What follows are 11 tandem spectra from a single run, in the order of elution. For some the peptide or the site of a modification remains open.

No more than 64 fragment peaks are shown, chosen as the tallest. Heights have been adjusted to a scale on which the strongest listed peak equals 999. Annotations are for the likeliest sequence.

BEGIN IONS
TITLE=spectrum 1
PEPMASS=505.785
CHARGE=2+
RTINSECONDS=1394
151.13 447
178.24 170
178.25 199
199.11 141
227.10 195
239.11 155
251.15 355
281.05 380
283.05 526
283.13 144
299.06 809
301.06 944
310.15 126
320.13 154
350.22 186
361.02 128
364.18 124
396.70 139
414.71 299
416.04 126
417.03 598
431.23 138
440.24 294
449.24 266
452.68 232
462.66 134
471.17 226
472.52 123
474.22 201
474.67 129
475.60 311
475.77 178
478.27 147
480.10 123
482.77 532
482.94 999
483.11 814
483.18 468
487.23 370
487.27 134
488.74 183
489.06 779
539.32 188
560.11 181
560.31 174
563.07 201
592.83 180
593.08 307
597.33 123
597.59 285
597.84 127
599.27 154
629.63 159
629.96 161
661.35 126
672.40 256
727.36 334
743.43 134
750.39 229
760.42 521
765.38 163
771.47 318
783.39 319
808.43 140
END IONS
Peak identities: [(661.35, "y6+"), (760.42, "y7+ +V"), (449.24, "y8++ +H"), (251.15, "b2+ +IH"), (350.22, "b3+ +V"), (808.43, "b7+"), (440.24, "b8++ +A"), (431.23, "b8-H2O++")]
Putative peptide: IHVDSQKAL
Estimated confidence: 90%

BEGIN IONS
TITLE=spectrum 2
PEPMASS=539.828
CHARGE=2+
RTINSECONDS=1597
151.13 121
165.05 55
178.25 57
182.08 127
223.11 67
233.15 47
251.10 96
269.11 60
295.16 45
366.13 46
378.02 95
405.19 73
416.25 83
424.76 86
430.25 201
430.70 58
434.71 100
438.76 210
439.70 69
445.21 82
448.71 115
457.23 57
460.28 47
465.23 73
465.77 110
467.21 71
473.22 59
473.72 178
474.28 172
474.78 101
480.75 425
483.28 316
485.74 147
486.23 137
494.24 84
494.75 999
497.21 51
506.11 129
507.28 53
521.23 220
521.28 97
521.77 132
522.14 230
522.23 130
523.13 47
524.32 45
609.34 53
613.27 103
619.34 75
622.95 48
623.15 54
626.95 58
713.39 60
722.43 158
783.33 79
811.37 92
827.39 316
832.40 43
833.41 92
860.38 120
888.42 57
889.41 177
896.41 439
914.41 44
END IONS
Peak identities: [(524.32, "y5+"), (438.76, "b7++"), (474.28, "b8++ +A"), (722.43, "b6-NH3+"), (430.25, "b7-NH3++"), (465.77, "b8-NH3++")]
Putative peptide: RRIEIAHAL
Estimated confidence: 90%

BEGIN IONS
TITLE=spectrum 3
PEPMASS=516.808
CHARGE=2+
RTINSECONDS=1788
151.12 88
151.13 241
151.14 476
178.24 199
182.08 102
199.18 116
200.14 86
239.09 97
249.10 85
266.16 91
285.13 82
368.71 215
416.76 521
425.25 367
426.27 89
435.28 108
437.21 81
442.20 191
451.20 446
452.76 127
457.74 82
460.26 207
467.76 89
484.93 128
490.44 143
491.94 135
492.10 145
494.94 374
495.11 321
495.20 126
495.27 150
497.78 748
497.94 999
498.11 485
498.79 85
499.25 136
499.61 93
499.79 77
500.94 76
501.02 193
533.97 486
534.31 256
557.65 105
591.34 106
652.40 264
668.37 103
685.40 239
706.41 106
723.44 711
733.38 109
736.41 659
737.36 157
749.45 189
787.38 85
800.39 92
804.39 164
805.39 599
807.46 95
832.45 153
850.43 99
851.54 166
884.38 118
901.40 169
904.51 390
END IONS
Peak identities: [(182.08, "y1+ +Y"), (807.46, "y7+"), (904.51, "y8+ +P"), (452.76, "y8++"), (652.40, "b6+"), (723.44, "b7+ +A"), (851.54, "b8+ +K"), (426.27, "b8++"), (706.41, "b7-NH3+")]
Putative peptide: KPAELIAKY
Estimated confidence: 60%
Close rivals: KAPELLAKY, probability 35%

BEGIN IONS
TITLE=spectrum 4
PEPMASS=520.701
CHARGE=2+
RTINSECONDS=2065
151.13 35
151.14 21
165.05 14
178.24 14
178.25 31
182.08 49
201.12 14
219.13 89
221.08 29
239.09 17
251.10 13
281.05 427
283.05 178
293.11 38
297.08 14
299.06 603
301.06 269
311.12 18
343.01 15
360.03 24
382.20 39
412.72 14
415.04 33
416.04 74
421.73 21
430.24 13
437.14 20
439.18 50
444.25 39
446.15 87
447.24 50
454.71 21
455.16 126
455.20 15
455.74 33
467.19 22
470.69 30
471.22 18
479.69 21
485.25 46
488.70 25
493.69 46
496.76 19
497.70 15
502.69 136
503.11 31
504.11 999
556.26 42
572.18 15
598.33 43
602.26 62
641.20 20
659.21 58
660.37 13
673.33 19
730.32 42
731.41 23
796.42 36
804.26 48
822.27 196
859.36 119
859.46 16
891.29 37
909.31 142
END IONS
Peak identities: [(219.13, "y2+ +SL"), (382.20, "y3+ +Y"), (572.18, "b5+"), (659.21, "b6+ +S"), (822.27, "b7+ +Y"), (909.31, "b8+ +S"), (455.16, "b8++"), (201.12, "y2-H2O+"), (641.20, "b6-H2O+"), (804.26, "b7-H2O+"), (891.29, "b8-H2O+"), (446.15, "b8-H2O++")]
Putative peptide: DHM[Oxidation]DGSYSL
Estimated confidence: 98%

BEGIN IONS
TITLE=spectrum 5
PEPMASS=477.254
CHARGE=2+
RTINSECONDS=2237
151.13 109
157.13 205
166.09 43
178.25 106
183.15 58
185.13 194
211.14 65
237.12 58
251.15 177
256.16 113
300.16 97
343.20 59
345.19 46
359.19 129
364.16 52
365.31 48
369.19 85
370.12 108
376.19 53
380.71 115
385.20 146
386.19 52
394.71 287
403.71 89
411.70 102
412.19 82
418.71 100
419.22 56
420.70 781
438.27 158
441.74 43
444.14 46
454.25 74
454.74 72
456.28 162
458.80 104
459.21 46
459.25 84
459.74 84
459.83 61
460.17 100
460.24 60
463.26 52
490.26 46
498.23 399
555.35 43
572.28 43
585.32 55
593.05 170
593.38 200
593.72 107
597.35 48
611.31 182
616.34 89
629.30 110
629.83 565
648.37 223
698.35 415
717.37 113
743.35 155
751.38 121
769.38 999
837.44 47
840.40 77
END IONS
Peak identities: [(369.19, "y3+ +NHV"), (498.23, "y4+ +E"), (611.31, "y5+ +L"), (698.35, "y6+ +S"), (769.38, "y7+ +A"), (385.20, "y7++"), (441.74, "y8++ +L"), (185.13, "b2+ +AL"), (256.16, "b3+ +A"), (343.20, "b4+ +S"), (456.28, "b5+ +L"), (585.32, "b6+ +E"), (418.71, "b8++ +NH"), (751.38, "y7-H2O+"), (376.19, "y7-H2O++"), (438.27, "b5-H2O+"), (157.13, "a2+")]
Putative peptide: ALASLENHV
Estimated confidence: 99%

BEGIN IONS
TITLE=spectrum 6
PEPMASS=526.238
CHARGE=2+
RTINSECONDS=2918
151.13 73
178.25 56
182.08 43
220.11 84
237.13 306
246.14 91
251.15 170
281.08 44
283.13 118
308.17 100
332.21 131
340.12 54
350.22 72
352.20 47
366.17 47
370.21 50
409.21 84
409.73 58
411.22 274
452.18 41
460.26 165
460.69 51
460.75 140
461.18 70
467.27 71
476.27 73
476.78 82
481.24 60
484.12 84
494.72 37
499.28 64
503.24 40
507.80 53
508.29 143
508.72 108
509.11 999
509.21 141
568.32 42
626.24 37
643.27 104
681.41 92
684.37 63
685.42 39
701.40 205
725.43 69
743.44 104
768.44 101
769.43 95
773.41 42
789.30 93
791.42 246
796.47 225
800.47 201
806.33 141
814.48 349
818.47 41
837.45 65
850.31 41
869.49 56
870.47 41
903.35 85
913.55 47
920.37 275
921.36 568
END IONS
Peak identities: [(246.14, "y2+ +NL"), (409.21, "y3+ +Y"), (643.27, "b6+"), (806.33, "b7+ +Y"), (920.37, "b8+ +N"), (850.31, "y7-NH3+"), (626.24, "b6-NH3+"), (789.30, "b7-NH3+"), (903.35, "b8-NH3+")]
Putative peptide: ALDNDNYNL
Estimated confidence: 90%
Probable second peptide in the scan: VHAFLIHTL, charge 2, m/z 525.81; its peaks: b2+ 237.13, b3+ 308.17, y3+ 370.21, b5+ 568.32, b6+ 681.41, y6+ 743.44, y7+ 814.48, b7+ 818.47

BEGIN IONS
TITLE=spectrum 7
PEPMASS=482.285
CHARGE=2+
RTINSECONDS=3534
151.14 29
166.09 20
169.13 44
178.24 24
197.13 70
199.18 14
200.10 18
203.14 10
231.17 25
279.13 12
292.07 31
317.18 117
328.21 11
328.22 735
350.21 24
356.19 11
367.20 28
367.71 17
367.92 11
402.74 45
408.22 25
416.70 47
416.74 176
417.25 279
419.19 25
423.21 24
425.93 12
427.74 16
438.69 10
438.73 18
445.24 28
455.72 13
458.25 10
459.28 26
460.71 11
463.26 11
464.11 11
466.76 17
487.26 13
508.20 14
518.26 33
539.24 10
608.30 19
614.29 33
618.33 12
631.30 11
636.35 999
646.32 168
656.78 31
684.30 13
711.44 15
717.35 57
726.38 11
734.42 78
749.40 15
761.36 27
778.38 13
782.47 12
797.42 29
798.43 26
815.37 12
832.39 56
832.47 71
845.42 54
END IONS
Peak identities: [(231.17, "y2+ +VL"), (328.22, "y3+ +P"), (636.35, "b6+"), (367.20, "b7++ +P"), (832.47, "b8+ +V"), (416.74, "b8++"), (618.33, "b6-H2O+"), (408.22, "b8-NH3++"), (169.13, "internal-PV-CO"), (197.13, "internal-PV")]
Putative peptide: THNLGIPVL
Estimated confidence: 90%

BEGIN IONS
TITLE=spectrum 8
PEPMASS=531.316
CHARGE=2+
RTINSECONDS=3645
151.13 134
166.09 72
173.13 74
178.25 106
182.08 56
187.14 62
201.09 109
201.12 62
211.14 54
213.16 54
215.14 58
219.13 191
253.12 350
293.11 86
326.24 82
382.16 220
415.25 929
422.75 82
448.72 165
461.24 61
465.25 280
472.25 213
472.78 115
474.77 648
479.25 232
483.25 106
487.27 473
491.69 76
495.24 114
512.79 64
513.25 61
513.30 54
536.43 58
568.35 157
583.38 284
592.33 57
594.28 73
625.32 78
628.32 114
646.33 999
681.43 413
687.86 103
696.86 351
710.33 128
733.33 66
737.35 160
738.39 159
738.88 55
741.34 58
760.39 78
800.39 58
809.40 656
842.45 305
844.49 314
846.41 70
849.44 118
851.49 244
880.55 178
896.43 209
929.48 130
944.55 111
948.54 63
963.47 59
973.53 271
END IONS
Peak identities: [(182.08, "y1+ +Y"), (625.32, "y5+"), (738.39, "y6+ +L"), (851.49, "y7+ +L"), (948.54, "y8+ +P"), (474.77, "y8++"), (211.14, "b2+ +LP"), (880.55, "b8+")]
Putative peptide: LPLLKSDLY
Estimated confidence: 90%
Probable second peptide in the scan: VIINQIYEA, charge 2, m/z 531.80; its peaks: b2+ 213.16, b3+ 326.24, y3+ 382.16, y4+ 495.24, b5+ 568.35, b6+ 681.43, y6+ 737.35, b7+ 844.49, b8+ 973.53

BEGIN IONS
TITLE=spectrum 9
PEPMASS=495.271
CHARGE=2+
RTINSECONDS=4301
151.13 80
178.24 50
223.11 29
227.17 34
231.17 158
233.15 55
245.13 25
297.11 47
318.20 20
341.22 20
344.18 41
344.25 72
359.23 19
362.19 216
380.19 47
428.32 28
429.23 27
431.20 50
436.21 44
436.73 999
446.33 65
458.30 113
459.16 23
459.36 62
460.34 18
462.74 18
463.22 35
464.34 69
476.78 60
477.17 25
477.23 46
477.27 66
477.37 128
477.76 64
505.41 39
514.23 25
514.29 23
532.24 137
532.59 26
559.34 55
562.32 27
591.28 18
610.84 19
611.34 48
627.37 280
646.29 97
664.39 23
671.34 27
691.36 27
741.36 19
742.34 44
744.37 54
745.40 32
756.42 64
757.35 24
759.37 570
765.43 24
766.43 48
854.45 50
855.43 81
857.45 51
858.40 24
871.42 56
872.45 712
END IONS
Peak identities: [(231.17, "y2+ +LV"), (344.25, "y3+ +I"), (458.30, "y4+ +N"), (559.34, "y5+ +T"), (745.40, "y7+ +DA"), (245.13, "b2+ +IM"), (431.20, "b4+ +DA"), (532.24, "b5+ +T"), (646.29, "b6+ +N"), (759.37, "b7+ +I"), (872.45, "b8+ +L"), (514.23, "b5-H2O+"), (741.36, "b7-H2O+"), (742.34, "b7-NH3+"), (854.45, "b8-H2O+"), (855.43, "b8-NH3+"), (341.22, "internal-NIL")]
Putative peptide: IMDATNILV
Estimated confidence: 99%
Probable second peptide in the scan: ILSEALETL, charge 2, m/z 494.78; its peaks: b2+ 227.17, y2+ 233.15, y3+ 362.19, b5+ 514.29, b6+ 627.37, b7+ 756.42

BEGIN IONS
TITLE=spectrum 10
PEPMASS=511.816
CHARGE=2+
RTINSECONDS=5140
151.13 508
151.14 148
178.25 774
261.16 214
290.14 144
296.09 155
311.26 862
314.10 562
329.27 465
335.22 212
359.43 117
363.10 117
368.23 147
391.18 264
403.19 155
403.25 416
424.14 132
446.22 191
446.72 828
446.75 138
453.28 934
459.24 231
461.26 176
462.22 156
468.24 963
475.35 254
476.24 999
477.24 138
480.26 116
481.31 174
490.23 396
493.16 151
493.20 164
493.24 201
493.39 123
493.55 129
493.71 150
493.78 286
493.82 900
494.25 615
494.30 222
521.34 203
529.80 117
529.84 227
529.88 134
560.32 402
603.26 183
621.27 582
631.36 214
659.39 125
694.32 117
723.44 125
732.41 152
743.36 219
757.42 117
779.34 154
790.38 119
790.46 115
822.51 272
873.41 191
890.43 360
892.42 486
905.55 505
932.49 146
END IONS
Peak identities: [(368.23, "y3+ +LHV"), (481.31, "y4+ +I"), (723.44, "y6+ +EI"), (822.51, "y7+ +V"), (905.55, "b8+"), (453.28, "b8++")]
Putative peptide: SLVEIILHV
Estimated confidence: 90%

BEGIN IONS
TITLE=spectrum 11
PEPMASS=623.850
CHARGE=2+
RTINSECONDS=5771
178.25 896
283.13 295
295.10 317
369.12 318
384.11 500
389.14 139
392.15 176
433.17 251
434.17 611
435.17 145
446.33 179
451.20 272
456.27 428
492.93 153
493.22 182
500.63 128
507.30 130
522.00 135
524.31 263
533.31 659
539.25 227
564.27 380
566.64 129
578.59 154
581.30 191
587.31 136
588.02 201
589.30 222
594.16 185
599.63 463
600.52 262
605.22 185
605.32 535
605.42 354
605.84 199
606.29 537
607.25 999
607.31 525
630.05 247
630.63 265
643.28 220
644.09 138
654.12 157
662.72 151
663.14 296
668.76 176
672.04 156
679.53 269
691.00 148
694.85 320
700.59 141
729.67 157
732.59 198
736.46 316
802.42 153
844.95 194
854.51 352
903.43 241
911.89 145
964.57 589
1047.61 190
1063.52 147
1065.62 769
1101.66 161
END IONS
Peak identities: [(283.13, "y2+ +TY"), (524.31, "b5+"), (736.46, "b7+ +VL"), (964.57, "b9+ +DL"), (1065.62, "b10+ +T"), (1047.61, "b10-H2O+")]
Putative peptide: LPALEVLDLTY
Estimated confidence: 90%

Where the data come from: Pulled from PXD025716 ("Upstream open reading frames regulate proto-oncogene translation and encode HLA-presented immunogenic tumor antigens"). Sample species: Homo sapiens. Immunopeptidome study searching for HLA class I ligands derived from upstream open reading frames (uORFs) in malignant and benign tissues to find tumor-associated antigens. This deposit holds only benign CD34-enriched hematopoietic progenitor cells from five donors, each measured in 3 to 5 technical replicate injections. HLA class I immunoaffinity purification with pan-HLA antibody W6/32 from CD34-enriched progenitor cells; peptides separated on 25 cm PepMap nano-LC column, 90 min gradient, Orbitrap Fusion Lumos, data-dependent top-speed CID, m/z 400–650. Conditions of this sample: material: CD34-enriched hematopoietic progenitor cells from mobilized blood; clinical group: benign (no hematological malignancy); extract: HLA class I peptides (W6/32 immunoaffinity); method: nano-LC-MS/MS, Orbitrap Fusion Lumos, CID, positive. Sample preparation did not include digestion with a protease. Acquired with CID fragmentation.